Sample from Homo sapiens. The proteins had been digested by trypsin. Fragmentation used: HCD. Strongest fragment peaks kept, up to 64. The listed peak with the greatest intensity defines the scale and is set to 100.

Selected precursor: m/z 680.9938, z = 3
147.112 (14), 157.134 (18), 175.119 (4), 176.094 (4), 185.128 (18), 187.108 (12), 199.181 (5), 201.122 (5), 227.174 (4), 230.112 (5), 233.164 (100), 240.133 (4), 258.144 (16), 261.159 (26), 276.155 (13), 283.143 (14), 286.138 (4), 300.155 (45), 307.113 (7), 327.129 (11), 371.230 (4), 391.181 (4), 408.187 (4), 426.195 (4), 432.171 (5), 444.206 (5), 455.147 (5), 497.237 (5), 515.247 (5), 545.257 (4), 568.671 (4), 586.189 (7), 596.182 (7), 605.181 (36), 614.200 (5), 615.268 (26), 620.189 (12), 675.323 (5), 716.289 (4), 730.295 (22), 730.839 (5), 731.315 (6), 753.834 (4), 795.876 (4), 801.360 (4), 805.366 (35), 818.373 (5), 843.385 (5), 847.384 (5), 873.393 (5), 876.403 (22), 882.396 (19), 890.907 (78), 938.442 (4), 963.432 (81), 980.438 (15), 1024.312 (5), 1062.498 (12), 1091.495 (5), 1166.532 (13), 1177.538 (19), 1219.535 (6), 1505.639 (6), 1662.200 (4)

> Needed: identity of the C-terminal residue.
Lysine, symbol K.

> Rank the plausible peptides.
FISSEQLQQHLN(+0.98)SHDEK
Assignment confidence: confident, 99%
Other contenders: none in contention

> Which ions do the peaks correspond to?
y1 at 147.112, internal IS at 201.122, a2 at 233.164, y2-H2O at 258.144, b2 at 261.159, y2 at 276.155, y3 at 391.181, internal SSEQ at 432.171, internal N(+0.98)SHD at 455.147, y5 at 615.268, y11++ at 675.323, y6 at 730.295, y12-NH3++ at 730.839, y7 at 843.385, y14++ at 847.384, y15-NH3++ at 882.396, y15++ at 890.907, y16-H2O++ at 938.442, y8 at 980.438, y10-NH3 at 1219.535

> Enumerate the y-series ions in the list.
y1, y2, y3, y5, y6, y7, y8, y11, y14 and y15.

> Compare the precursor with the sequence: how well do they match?
Referenced to the computed m/z of 680.9922, the error is +2.3 ppm.